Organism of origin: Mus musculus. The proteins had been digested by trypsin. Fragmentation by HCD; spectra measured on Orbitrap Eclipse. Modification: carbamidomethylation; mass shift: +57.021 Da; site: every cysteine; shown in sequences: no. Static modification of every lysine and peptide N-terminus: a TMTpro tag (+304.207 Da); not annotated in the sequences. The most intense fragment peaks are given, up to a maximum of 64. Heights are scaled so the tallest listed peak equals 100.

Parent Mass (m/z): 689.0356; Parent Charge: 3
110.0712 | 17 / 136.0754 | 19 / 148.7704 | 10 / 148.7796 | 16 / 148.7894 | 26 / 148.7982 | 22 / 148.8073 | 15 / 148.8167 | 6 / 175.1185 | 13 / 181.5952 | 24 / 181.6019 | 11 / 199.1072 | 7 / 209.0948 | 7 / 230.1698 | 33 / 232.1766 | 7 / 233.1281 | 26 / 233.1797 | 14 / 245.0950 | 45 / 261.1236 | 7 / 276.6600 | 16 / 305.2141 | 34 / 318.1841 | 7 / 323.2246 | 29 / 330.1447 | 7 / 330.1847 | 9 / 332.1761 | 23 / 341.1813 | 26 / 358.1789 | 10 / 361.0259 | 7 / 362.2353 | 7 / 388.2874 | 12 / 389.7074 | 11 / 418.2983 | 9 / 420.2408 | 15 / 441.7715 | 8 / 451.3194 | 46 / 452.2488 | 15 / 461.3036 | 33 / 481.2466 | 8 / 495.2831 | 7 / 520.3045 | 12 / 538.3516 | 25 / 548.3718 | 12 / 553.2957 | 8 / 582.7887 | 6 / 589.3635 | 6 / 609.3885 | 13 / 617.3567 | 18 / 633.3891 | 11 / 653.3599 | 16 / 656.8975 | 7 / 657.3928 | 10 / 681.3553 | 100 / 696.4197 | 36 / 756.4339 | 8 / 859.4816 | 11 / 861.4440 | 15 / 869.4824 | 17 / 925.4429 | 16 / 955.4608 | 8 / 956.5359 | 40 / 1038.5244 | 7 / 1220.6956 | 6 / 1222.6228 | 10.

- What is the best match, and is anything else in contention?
  M[+15.9949]TQPM[+15.9949]IAPYSASK [confident, 99%]

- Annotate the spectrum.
  b3 681.3553, y1 451.3194, y6 956.5359, y4 696.4197, tag ion 305.2141, y2 538.3516, Y immonium 136.0754, b3-64 617.3567, a3 653.3599, b5 925.4429, b5-64 861.4440, b1 452.2488, y3 609.3885, y5 859.4816, internal-PM[+15.9949]I 358.1789, b2 553.2957, b6 1038.5244

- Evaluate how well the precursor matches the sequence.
  Error -1.5 ppm vs. calculated m/z 689.0366.

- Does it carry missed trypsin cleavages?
  No, none.